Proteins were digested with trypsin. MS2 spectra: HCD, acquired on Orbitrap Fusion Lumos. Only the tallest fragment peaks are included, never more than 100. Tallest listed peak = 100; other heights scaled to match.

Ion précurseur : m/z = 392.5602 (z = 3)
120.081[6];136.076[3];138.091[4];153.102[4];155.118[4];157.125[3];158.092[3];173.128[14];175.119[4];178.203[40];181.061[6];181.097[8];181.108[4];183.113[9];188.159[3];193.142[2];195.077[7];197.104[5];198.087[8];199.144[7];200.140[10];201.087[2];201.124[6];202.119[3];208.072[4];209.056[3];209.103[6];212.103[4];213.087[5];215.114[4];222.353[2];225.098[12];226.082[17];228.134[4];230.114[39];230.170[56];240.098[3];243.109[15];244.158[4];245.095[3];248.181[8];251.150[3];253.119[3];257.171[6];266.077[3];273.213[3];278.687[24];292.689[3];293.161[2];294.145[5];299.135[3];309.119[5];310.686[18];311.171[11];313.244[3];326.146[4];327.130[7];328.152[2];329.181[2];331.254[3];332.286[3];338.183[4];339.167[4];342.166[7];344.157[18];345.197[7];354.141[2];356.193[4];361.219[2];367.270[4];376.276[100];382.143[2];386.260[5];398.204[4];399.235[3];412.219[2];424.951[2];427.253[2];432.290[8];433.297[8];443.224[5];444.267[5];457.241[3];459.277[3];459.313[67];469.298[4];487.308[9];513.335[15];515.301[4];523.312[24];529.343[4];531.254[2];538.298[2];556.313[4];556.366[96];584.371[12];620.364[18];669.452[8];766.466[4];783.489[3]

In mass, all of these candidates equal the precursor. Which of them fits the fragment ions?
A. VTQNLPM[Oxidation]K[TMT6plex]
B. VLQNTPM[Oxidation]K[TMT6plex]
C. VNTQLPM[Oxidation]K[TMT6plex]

A fits best.

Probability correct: 99%
Peaks accounted for:
- 376.276: y1
- 556.366: y3-CH4SO
- 459.313: y2-CH4SO
- 230.170: tag ion
- 278.687: y3-CH4SO++
- 523.312: y2
- 310.686: y3++
- 344.157: int. TQN
- 620.364: y3
- 173.128: a2
- 311.171: b3-H2O
- 183.113: b2-H2O
- 669.452: y4-CH4SO
- 201.124: b2
- 443.224: b4
- 326.146: int. TQN-H2O
- 556.313: b5
- 356.193: int. QNL
- 783.489: y5-CH4SO
- 457.241: int. TQNL
- 329.181: b3
- 538.298: b5-H2O